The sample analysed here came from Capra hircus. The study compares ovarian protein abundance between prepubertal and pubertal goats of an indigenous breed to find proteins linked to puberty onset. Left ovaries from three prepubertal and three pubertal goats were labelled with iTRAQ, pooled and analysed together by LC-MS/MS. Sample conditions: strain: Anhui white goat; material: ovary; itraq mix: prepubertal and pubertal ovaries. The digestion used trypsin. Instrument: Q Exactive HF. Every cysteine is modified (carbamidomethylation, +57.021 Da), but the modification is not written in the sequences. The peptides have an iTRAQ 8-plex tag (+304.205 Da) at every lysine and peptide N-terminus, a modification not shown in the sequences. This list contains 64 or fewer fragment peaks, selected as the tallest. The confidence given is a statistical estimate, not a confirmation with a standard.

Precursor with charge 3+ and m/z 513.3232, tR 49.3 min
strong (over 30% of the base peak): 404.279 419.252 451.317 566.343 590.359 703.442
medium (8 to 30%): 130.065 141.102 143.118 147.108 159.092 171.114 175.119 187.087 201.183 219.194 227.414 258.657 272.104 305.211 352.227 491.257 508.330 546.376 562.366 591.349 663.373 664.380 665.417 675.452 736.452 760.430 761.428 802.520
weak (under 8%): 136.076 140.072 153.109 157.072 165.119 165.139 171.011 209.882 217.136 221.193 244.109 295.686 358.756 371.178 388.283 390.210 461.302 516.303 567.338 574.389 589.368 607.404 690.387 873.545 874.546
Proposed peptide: VWLVAVDK (0.99)
PTMs: only the fixed ones; Chemical formula: C59[13C]14H120N16[15N]2O17; Theoretical neutral mass: 1536.9489 Da; Matched intensity: 52%; Backbone bonds with an ion: 7 of 7; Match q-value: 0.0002; Protein: Complement C3 (C3, A0A452DX18); Location: 592-599; Species: Capra hircus; Observed mass: 1536.948 Da
Assigned peaks:
- b1, 404.279
- b2, 590.359
- b3, 703.442
- y1, 451.317
- y2, 566.343
- int(VA-CO), 143.118
- tag ion, 305.211
- immonium W, 159.092
- y3, 665.417
- int(VA), 171.114
- a2, 562.366
- b4, 802.520
- a3, 675.452
- y4, 736.452
- b5, 873.545
Apparently also in the isolation window: NPFLAVVTTNR (3+, m/z 512.63): y1 175.119, y3 390.210, y4 491.257, b3 663.373, y7 760.430